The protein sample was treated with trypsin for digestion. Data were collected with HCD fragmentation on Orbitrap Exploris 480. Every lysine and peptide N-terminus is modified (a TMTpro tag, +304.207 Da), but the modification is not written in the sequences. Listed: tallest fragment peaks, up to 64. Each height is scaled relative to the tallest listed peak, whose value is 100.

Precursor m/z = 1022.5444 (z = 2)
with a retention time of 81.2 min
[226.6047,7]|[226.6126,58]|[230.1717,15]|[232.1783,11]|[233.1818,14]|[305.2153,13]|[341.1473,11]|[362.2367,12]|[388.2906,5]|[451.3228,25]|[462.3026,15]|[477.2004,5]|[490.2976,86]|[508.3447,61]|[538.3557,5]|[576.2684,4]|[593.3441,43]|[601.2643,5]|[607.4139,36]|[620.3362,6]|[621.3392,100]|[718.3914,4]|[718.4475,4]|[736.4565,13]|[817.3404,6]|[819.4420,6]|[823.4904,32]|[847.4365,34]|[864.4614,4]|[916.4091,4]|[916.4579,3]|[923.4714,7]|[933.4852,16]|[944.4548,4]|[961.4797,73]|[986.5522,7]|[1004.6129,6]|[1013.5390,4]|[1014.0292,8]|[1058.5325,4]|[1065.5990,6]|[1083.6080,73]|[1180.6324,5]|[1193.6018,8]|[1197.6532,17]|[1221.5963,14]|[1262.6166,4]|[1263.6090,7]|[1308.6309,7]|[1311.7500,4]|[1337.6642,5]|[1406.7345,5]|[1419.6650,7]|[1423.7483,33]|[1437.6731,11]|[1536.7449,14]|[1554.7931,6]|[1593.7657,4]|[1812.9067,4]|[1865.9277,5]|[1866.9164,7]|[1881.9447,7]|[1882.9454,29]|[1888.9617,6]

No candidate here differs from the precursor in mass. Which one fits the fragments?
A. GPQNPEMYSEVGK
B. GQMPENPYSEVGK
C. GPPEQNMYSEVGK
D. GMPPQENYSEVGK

Option: B; peptide: GQMPENPYSEVGK. Matched b and y ion counts: 13 for A, 22 for B, 13 for C and 13 for D.

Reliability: 0.99
Marked peaks:
y1	451.3228
y2	508.3447
y3	607.4139
y4	736.4565
y5	823.4904
y6	986.5522
y7	1083.6080
y8	1197.6532
y10	1423.7483
y11	1554.7931
b1	362.2367
b2	490.2976
b3	621.3392
b4	718.3914
b5	847.4365
b6	961.4797
b7	1058.5325
b8	1221.5963
b9	1308.6309
b10	1437.6731
b11	1536.7449
b12	1593.7657
y4-H2O	718.4475
y7-H2O	1065.5990
y8-NH3	1180.6324
b6-NH3	944.4548
b10-H2O	1419.6650
a2	462.3026
a3	593.3441
a5	819.4420
a6	933.4852
a8	1193.6018
parent-H2O(2+)	1013.5390
parent-NH3(2+)	1014.0292
internal PEN	341.1473
internal PYSE	477.2004
internal PYSEV	576.2684
internal PENPY	601.2643
tag ion	305.2153